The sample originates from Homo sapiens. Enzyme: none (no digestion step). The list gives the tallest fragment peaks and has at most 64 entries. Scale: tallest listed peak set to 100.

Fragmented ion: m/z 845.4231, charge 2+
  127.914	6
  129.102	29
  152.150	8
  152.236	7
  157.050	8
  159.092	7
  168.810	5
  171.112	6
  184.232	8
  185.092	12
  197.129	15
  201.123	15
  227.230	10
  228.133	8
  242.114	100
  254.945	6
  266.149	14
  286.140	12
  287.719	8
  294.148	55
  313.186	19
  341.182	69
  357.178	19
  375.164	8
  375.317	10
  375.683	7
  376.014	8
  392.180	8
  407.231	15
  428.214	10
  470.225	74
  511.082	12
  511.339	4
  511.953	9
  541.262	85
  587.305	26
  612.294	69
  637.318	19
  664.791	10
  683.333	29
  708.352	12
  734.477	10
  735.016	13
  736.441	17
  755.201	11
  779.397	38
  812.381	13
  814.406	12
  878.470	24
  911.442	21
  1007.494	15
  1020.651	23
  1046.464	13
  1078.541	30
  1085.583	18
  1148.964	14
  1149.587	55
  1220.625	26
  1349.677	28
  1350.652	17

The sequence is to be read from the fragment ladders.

Converting the precursor at m/z 845.4231 (2+) to neutral mass gives 1688.832 Da.

Series: y; read from: C-terminus; start: water plus a proton (19.018):
y2 294.148: +275.130 = a gap that could be F + Q, or K + M(+15.99)
y3 407.231: +113.083 = L/I
y5 637.318: +230.087 = a gap that could be E + T
y6 708.352: +71.034 = A
y7 779.397: +71.045 = A
y8 878.470: +99.073 = V
y9 1007.494: +129.024 = E
y10 1078.541: +71.047 = A
y11 1149.587: +71.046 = A
y12 1220.625: +71.038 = A
y13 1349.677: +129.052 = E
Mass difference, last y ion to MH+: 340.16 = an unassigned stretch

The b series is read from the N-terminus and starts from a proton (1.007):
b2 185.092: +184.085 = a gap that could be P + S
b3 242.114: +57.022 = G
b4 341.182: +99.068 = V
b5 470.225: +129.043 = E
b6 541.262: +71.037 = A
b7 612.294: +71.032 = A
b8 683.333: +71.039 = A
b9 812.381: +129.048 = E
b10 911.442: +99.061 = V

Partial sequence: (184.085 Da)GVEAAAEVAA(230.087 Da)L(275.130 Da). L stands for leucine or isoleucine, which have the same mass.

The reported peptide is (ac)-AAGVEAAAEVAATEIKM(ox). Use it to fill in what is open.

- (ac)-AA: calculated 184.085, observed 184.085
- TE: calculated 230.090, observed 230.087
- KM(ox): calculated 275.130, observed 275.130
Calculated mass 1688.829 Da; observed 1688.832 Da.

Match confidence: confident
What each peak is:
294.15: y2 +KM(ox)
407.23: y3 +I
637.32: y5 +TE
708.35: y6 +A
779.40: y7 +A
878.47: y8 +V
1007.49: y9 +E
1078.54: y10 +A
1149.59: y11 +A
1220.63: y12 +A
1349.68: y13 +E
185.09: b2 +(ac)-AA
242.11: b3 +G
341.18: b4 +V
470.23: b5 +E
541.26: b6 +A
612.29: b7 +A
683.33: b8 +A
812.38: b9 +E
911.44: b10 +V
1085.58: y11-CH4SO
313.19: a4
171.11: int(VA)
228.13: int(AGV)
286.14: int(GVE)
357.18: int(AGVE)